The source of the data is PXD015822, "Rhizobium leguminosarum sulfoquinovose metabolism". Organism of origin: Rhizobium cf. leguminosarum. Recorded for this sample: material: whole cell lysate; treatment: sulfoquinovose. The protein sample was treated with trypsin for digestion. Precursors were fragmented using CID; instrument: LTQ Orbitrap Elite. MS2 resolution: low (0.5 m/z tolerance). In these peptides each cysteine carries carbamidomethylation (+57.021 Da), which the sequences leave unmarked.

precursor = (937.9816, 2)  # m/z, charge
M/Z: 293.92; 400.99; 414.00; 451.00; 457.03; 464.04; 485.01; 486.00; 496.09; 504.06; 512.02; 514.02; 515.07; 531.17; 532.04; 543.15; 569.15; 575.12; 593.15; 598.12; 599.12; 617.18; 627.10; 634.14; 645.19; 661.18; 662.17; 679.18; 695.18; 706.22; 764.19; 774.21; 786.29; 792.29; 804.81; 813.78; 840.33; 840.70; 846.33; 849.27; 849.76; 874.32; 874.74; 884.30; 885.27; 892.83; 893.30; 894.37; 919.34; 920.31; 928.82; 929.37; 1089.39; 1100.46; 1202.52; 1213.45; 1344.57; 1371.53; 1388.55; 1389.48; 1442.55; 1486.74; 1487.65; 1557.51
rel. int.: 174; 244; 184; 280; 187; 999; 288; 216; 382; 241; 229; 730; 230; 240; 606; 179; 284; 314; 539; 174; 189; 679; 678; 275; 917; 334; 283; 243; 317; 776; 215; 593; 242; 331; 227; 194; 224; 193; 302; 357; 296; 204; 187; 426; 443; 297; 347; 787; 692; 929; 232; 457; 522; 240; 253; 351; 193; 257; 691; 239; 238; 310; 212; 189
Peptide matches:
1) KATSVGEINEAIMAAANGK (99%)
Formula: C78H135N23O28S | Monoisotopic mass: 1873.9568 Da | Precursor error: -4.3 ppm | Matched intensity: 20% | Backbone bonds with an ion: 8 of 18 | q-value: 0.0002
Labelled peaks:
  531.17 y_6
  695.18 y_14^2
  786.29 b_8
  846.33 y_9
  928.82 precursor-H2O^2
  1089.39 y_11
  1100.46 b_11
  1202.52 y_12
  1213.45 b_12
  1344.57 b_13
  1371.53 y_14-NH3
  1388.55 y_14
  1389.48 y_14 iso1
  1486.74 b_15
  1557.51 b_16 or y_16-NH3